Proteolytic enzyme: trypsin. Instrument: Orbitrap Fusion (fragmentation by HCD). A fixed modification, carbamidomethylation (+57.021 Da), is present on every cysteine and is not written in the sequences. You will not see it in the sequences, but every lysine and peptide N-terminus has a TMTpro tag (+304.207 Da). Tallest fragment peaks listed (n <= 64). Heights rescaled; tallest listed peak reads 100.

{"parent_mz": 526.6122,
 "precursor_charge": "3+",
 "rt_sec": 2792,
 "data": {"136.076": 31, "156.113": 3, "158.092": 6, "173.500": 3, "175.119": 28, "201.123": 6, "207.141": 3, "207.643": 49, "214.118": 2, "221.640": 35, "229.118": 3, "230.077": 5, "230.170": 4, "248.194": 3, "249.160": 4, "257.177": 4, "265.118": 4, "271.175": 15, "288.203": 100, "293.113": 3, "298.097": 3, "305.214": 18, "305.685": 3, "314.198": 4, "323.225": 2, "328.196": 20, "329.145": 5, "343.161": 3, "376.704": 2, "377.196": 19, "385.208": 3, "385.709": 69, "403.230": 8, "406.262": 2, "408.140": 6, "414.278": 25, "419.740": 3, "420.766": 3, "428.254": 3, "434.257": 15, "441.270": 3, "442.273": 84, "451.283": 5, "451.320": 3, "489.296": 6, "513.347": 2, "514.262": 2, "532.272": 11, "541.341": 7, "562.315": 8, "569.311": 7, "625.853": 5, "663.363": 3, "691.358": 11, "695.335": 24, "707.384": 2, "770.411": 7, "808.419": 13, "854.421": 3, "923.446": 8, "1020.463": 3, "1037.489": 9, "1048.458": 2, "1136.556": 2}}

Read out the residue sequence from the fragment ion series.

At charge 3+, a precursor m/z of 526.6122 gives a neutral mass of 1576.815 Da.

The y ions, taken from the C-terminus, build up from water plus a proton (19.018):
y1 175.119: +156.101 = R
y2 288.203: +113.084 = L/I
y3 403.230: +115.027 = D
y4 532.272: +129.042 = E
y5 695.335: +163.063 = Y
y6 808.419: +113.084 = L/I
y7 923.446: +115.027 = D
y8 1037.489: +114.043 = N
y9 1136.556: +99.067 = V
Going from the last y ion to the whole peptide (MH+): 441.27 = H with the terminal +304.21

b ions: N-terminus first, starting mass one proton (1.007):
b1 442.273: +441.266 = H with the terminal +304.21
b2 541.341: +99.068 = V
b4 770.411: +229.070 = tentatively D + N, order unknown

The spectrum matches HVNDLYEDLR, whose calculated mass is 1576.817 Da. Caveat: nothing in these steps tells L from I.

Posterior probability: 99%
Ions assigned: y1 = 175.119, y2 = 288.203, y3 = 403.230, y4 = 532.272, y5 = 695.335, y6 = 808.419, y7 = 923.446, y8 = 1037.489, y9 = 1136.556, b1 = 442.273, b1++ = 221.640, b2 = 541.341, b2++ = 271.175, b3++ = 328.196, b4 = 770.411, b4++ = 385.709, y1-NH3 = 158.092, y4-H2O = 514.262, y8-NH3 = 1020.463, b4-H2O++ = 376.704, b4-NH3++ = 377.196, a1 = 414.278, a2 = 513.347, internal DL-CO = 201.123, internal VN = 214.118, internal DL = 229.118, internal ND = 230.077, internal YE-CO = 265.118, internal YE = 293.113, internal VND = 329.145, internal NDL = 343.161, internal YED = 408.140, imm. Y = 136.076, cleaved tag = 305.214